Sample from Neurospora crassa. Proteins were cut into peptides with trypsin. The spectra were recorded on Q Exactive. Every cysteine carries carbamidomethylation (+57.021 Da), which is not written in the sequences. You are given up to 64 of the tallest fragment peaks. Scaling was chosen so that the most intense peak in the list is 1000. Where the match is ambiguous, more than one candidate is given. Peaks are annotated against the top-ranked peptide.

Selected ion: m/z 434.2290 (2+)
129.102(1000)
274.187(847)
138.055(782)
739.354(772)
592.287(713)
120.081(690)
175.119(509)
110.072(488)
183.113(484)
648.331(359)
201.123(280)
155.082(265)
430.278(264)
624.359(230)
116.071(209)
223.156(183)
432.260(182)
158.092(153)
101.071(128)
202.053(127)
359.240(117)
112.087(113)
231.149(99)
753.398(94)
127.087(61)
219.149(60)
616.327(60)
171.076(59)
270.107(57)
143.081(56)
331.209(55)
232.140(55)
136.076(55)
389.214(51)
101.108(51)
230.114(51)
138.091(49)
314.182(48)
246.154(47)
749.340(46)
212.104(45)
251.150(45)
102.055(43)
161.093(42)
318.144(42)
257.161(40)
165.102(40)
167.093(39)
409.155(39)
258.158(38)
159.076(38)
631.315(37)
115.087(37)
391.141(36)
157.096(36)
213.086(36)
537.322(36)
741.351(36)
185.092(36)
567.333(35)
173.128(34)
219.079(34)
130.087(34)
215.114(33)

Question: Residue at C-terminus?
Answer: Arginine [R].

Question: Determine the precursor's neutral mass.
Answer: The m/z less the proton mass (1.00728), all multiplied by 2, is 866.443 Da.

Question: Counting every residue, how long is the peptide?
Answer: Peptide length = 7 residues.

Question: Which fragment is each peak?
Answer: 175.119 y1 +R, 232.140 y2 +G, 331.209 y3 +V, 432.260 y4 +T, 592.287 y5 +C, 739.354 y6 +F, 158.092 y1-NH3, 215.114 y2-NH3, 314.182 y3-NH3, 258.158 b2-H2O, 101.108 a1, 391.141 int FCT-H2O, 409.155 int FCT, 112.087 Imm-R-NH3, 120.081 Imm-F

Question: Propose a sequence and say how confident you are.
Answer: KFCTVGR (prob. 99%)

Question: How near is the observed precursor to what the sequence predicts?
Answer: A theoretical m/z of 434.2289 puts the error at +0.2 ppm.